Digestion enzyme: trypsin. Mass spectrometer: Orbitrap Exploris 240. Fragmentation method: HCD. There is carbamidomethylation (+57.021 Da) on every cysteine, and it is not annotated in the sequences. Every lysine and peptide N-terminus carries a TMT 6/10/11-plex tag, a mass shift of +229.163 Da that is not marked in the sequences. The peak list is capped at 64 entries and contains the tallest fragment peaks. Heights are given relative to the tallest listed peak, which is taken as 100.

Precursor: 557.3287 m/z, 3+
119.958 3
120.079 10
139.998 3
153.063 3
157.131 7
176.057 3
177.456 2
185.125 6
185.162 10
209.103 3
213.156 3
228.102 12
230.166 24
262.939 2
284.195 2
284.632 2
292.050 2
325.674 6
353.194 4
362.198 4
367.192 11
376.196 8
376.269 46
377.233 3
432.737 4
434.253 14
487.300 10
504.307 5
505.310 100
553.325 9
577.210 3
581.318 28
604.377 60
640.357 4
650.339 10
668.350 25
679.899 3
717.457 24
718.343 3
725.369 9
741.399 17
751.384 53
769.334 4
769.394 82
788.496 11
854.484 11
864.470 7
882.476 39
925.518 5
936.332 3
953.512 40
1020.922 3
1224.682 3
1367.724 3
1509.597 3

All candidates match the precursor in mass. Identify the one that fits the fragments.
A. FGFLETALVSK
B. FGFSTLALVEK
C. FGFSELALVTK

B, i.e. FGFSTLALVEK.

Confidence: 99%
Interpreted peaks: 376.27 (y1), 505.31 (y2), 604.38 (y3), 717.46 (y4), 788.50 (y5), 377.23 (b1), 434.25 (b2), 581.32 (b3), 668.35 (b4), 769.39 (b5), 882.48 (b6), 953.51 (b7), 487.30 (y2-H2O), 650.34 (b4-H2O), 751.38 (b5-H2O), 864.47 (b6-H2O), 553.33 (a3), 640.36 (a4), 741.40 (a5), 854.48 (a6), 925.52 (a7), 157.13 (LA-CO internal), 185.13 (LA internal), 185.16 (LV-CO internal), 213.16 (LV internal), 284.20 (ALV internal), 120.08 (Imm-F), 230.17 (whole tag)